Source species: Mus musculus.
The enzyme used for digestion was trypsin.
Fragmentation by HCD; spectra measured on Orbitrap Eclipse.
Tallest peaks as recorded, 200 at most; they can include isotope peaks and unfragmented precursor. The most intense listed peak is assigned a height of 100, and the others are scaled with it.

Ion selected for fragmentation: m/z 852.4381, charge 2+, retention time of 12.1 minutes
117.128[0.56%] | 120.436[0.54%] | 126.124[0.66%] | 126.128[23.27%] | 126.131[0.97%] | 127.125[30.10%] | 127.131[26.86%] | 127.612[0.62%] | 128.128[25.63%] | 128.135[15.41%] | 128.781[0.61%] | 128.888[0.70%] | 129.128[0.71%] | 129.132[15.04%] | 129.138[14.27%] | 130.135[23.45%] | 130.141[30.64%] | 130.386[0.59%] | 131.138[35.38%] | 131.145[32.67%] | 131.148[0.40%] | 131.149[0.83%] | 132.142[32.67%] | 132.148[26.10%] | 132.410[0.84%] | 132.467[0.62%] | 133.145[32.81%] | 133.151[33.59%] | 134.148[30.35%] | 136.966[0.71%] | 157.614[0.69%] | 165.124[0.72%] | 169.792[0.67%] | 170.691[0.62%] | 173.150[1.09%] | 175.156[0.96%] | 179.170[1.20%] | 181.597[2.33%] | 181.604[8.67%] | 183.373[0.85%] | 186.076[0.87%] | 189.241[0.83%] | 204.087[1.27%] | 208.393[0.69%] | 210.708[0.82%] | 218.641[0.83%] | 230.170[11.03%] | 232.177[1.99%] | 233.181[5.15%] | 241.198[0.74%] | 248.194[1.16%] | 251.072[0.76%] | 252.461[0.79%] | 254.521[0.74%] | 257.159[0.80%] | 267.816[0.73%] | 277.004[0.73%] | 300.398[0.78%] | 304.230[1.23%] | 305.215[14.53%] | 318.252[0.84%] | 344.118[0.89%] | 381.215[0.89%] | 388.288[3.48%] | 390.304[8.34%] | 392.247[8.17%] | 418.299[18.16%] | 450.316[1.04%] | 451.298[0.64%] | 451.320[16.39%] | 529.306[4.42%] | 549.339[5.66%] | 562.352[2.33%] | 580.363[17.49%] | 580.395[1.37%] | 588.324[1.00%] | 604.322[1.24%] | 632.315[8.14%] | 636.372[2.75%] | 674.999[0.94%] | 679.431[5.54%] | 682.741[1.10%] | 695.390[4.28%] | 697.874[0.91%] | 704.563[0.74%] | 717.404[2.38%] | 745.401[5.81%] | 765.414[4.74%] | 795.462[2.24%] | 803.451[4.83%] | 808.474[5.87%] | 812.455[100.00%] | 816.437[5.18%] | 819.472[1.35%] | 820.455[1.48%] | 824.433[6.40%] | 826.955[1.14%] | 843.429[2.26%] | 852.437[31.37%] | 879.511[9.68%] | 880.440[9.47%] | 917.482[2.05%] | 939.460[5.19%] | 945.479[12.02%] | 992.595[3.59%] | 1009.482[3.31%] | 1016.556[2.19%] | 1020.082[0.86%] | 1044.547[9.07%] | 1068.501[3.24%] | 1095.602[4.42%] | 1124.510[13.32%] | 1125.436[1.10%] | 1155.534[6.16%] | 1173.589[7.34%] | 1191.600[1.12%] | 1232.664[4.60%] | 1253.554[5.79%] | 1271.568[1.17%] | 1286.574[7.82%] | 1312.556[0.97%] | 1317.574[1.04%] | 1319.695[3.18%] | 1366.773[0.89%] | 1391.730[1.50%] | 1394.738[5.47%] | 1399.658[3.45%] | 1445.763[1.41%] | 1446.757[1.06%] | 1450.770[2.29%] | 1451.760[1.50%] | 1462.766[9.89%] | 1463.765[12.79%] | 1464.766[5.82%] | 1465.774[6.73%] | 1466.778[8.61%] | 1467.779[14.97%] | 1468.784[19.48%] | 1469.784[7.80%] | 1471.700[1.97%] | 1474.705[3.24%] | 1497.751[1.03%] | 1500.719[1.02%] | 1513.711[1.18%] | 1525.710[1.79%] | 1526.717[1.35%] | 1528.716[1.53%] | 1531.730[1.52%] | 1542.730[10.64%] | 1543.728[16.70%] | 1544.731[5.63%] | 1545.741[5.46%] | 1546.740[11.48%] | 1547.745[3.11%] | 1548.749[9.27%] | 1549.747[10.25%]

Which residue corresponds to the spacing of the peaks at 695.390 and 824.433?
Observed difference: 129.043. Matching residue: glutamate (E). Residue mass: 129.043.

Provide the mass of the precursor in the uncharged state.
1702.862 Da; that is (m/z − 1.00728) times 2.

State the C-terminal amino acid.
Lysine, i.e. K.

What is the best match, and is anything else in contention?
(+304.21)-IMSEDEDEK(+304.21) [99%]

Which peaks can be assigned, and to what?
[(131.14, "reporter"), (133.15, "reporter"), (133.15, "reporter"), (131.15, "reporter"), (132.14, "reporter"), (852.44, "precursor^2"), (130.14, "reporter"), (134.15, "reporter"), (127.13, "reporter"), (127.13, "reporter"), (132.15, "reporter"), (128.13, "reporter"), (130.14, "reporter"), (126.13, "reporter"), (418.30, "b1"), (580.36, "y2"), (451.32, "y1"), (128.14, "reporter"), (129.13, "reporter"), (305.22, "whole tag"), (129.14, "reporter"), (1124.51, "b7"), (880.44, "b5"), (390.30, "a1"), (1286.57, "y8"), (824.43, "y4"), (1155.53, "y7"), (1253.55, "b8"), (549.34, "b2"), (939.46, "y5"), (765.41, "b4"), (695.39, "y3"), (1009.48, "b6"), (1068.50, "y6"), (636.37, "b3"), (562.35, "y2-18"), (843.43, "precursor-18^2"), (126.13, "reporter"), (131.15, "reporter"), (129.13, "reporter"), (126.12, "reporter"), (131.15, "reporter")]

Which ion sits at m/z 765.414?
mz=765.414; ion=b4; description=the first 4 residues (IMSE), charge 1+

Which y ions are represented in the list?
y1, y2, y3, y4, y5, y6, y7 and y8.

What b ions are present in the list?
b1, b2, b3, b4, b5, b6, b7 and b8.